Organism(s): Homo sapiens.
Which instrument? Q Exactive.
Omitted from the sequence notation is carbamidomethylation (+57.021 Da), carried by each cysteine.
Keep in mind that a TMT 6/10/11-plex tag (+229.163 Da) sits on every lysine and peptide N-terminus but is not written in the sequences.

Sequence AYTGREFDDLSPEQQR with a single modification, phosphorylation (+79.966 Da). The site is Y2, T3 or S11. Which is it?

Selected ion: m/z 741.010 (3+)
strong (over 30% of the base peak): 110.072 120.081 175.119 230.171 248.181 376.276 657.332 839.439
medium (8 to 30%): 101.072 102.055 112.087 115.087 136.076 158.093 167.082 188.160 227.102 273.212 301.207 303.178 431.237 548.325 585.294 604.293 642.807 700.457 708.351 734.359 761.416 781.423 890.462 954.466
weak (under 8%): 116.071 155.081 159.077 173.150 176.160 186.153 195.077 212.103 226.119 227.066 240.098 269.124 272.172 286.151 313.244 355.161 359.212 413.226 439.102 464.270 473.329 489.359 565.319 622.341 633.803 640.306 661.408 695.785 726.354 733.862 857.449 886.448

The ions b3+ at 565.319, b8++ at 585.294 and b9++ at 642.807 fit S11 and not T3. Checked against b2+ at 464.270, b8++ at 585.294 and b9++ at 642.807: S11 fits, no fit for Y2. S11 carries the modification: AYTGREFDDLS(+79.97)PEQQR.

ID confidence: 0.99
Fragment assignments: 230.171 is cleaved tag, 657.332 is y5+, 175.119 is y1+, 120.081 is Imm-F, 839.439 is y7-H3PO4+, 431.237 is y3+, 642.807 is b9++, 585.294 is b8++, 301.207 is b1+, 102.055 is Imm-E, 136.076 is Imm-Y, 158.093 is y1-NH3+, 112.087 is Imm-R-NH3, 101.072 is Imm-Q, 954.466 is y8-H3PO4+, 890.462 is b6-NH3+, 708.351 is prec-H3PO4+++, 303.178 is y2+, 273.212 is a1+, 761.416 is b5-NH3+, 227.102 is int. PE, 734.359 is b11-H3PO4++ 13C, 733.862 is b11-H3PO4++, 726.354 is y6-H3PO4+, 464.270 is b2+, 565.319 is b3+, 286.151 is y2-NH3+, 355.161 is int. PEQ, 640.306 is y5-NH3+, 413.226 is y3-H2O+, 633.803 is b9-H2O++, 159.077 is int. TG, 622.341 is b4+